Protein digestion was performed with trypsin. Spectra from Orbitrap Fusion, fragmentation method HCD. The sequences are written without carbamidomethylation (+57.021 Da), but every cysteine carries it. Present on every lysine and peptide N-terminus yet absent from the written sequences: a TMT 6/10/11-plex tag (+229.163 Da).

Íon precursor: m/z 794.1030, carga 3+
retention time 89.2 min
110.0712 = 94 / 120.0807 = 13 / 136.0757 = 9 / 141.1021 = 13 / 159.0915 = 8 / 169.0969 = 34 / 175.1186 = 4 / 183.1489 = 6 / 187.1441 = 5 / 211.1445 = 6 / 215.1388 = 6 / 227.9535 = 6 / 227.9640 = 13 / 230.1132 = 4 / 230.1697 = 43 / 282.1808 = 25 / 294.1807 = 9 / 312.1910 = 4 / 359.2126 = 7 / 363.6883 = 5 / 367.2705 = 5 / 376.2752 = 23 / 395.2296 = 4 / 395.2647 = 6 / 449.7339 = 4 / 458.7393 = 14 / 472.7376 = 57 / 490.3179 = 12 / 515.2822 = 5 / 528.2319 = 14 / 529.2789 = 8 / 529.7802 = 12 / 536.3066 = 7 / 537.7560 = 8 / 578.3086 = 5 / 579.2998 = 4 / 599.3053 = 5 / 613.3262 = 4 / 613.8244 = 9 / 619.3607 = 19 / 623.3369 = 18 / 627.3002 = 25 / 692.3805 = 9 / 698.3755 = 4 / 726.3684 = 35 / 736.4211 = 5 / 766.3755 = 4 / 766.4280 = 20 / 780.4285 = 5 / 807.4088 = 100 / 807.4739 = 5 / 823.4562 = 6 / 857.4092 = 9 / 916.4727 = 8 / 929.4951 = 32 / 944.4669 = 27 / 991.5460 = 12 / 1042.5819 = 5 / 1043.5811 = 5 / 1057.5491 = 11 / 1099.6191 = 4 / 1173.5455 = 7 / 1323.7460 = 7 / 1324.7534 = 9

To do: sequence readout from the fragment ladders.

Converting the precursor at m/z 794.1030 (3+) to neutral mass gives 2379.287 Da.

y series from the C-terminal end, starting value H2O + H+ (19.018):
y1 376.2752: +357.2574 = K(+229.16)
y2 490.3179: +114.0427 = N
y3 619.3607: +129.0428 = E
y4 766.4280: +147.0673 = F
y5 929.4951: +163.0671 = Y
y6 1042.5819: +113.0868 = L/I
y 1323.7460: +281.1641 = unidentified residues
Last y ion to whole peptide (MH+): 1056.55 = unidentified residues

b series, N-terminal end first, starting from the mass of a proton (1.007):
b1 359.2126: +358.2053 = E with the terminal +229.16
b3 579.2998: +220.0872 = a gap, perhaps G + Y
b4 692.3805: +113.0807 = L/I
b5 807.4088: +115.0283 = D
b6 944.4669: +137.0581 = H
b7 1057.5491: +113.0822 = L/I

From these steps alone: E(220.0872 Da)LDHL(281.1641 Da)LYFENK. Leu and Ile weigh the same, so both are written L.

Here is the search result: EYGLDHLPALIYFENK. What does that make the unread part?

220.0872 = YG (calculated 220.085)
281.1641 = PAL (calculated 281.174)
Total: 2379.288 Da calculated, 2379.287 Da from the precursor.

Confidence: very high, 99%
Labelled peaks: b5 at 807.4088; immonium H at 110.0712; b6²⁺ at 472.7376; intact tag at 230.1697; int PA at 169.0969; y5 at 929.4951; b6 at 944.4669; int LPA at 282.1808; y1 at 376.2752; y4 at 766.4280; y3 at 619.3607; int PA-CO at 141.1021; immonium F at 120.0807; y2 at 490.3179; b7 at 1057.5491; b4 at 692.3805; immonium Y at 136.0757; y9 M+1 at 1324.7534; b7²⁺ at 529.2789; a6 at 916.4727; b1 at 359.2126; y9 at 1323.7460; int LP-CO at 183.1489; int LPAL at 395.2647; int LP at 211.1445; y6 M+1 at 1043.5811; y6 at 1042.5819; b9²⁺ at 613.3262; b3 at 579.2998